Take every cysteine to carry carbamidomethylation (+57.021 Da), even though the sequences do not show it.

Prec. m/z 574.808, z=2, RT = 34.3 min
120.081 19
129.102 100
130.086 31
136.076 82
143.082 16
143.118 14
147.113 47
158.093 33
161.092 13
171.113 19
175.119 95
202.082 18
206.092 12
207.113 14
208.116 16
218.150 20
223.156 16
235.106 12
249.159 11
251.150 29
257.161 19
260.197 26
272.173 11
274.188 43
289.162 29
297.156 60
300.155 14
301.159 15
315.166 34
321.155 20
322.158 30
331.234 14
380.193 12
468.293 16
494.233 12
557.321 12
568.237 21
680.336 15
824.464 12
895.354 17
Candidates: {"[-17.0265]-QGGVNELHLAK": "99%"}
PTMs: cyclisation to pyroglutamate on the N-terminus
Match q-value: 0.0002
Measured neutral mass: 1147.601 Da
Matched peaks: 147.113 (y1 +K) | 218.150 (y2 +A) | 331.234 (y3 +L) | 468.293 (y4 +H) | 824.464 (y7 +NEL) | 568.237 (b6) | 129.102 (y1-H2O) | 130.086 (y1-NH3)

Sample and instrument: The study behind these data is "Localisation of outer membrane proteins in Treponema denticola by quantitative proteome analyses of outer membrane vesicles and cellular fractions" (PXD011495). Species sampled: Treponema denticola ATCC 35405. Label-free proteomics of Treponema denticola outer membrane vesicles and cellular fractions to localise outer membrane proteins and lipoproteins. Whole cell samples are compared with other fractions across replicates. Conditions of this sample: strain: ATCC 35405. Proteolysis was carried out with trypsin. MS instrument: Q Exactive.